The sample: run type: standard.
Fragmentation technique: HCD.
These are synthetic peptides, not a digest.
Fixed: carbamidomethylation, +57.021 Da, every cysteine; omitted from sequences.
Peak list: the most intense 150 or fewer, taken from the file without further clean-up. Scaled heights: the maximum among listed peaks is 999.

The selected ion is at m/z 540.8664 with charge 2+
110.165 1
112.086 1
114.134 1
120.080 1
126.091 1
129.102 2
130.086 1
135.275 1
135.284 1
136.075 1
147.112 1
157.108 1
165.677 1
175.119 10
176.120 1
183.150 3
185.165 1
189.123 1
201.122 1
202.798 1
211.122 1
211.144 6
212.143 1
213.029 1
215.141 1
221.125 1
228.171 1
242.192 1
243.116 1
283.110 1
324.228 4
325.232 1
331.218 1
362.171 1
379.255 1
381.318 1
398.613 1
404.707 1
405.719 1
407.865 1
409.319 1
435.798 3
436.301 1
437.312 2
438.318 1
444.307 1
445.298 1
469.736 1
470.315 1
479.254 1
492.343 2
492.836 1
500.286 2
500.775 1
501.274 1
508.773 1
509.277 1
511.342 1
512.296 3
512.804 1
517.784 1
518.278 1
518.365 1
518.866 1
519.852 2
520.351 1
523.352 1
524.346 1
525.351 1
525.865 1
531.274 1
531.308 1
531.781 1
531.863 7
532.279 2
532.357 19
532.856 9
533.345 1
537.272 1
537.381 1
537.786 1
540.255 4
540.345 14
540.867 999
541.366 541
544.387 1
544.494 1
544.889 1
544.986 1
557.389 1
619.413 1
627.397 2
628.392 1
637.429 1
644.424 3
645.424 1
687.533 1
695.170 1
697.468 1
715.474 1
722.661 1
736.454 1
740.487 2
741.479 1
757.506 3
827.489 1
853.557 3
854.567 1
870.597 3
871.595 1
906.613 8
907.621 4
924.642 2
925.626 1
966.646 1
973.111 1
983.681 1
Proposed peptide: PLLLSLLRR
Est. probability: 99%
Modified residues: none
Elemental formula: C50H93N15O11
Mass error: +0.3 ppm
Intensity explained: 96%
Bond coverage: 8 of 8
Neutral mass: 1079.718 Da
Residues the ladder does not order: none
Fragment matches: 175.119 [y1]; 331.218 [y2]; 444.307 [y3]; 557.389 [y4]; 644.424 [y5]; 757.506 [y6]; 379.255 [y6^2+]; 870.597 [y7]; 435.798 [y7^2+]; 983.681 [y8]; 492.343 [y8^2+]; 211.144 [b2]; 324.228 [b3]; 437.312 [b4]; 524.346 [b5]; 637.429 [b6]; 906.613 [b8]; 157.108 [y1-H2O]; 627.397 [y5-NH3]; 740.487 [y6-NH3]; 853.557 [y7-NH3]; 966.646 [y8-NH3]; 619.413 [b6-H2O]; 445.298 [b8-NH3^2+]; 183.150 [a2]; 409.319 [a4]; 531.863 [precursor-H2O^2+]; 532.357 [precursor-NH3^2+]; 540.867 [precursor^2+]; 201.122 [int LS]; 112.086 [Imm-R-NH3]; 176.120 [y1 iso1]; 325.232 [b3 iso1]; 436.301 [y7^2+ iso1]; 438.318 [b4 iso1]; 525.351 [b5 iso1]; 532.856 [precursor-NH3^2+ iso1]; 541.366 [precursor^2+ iso1]; 645.424 [y5 iso1]; 854.567 [y7-NH3 iso1]; 871.595 [y7 iso1]; 907.621 [b8 iso1]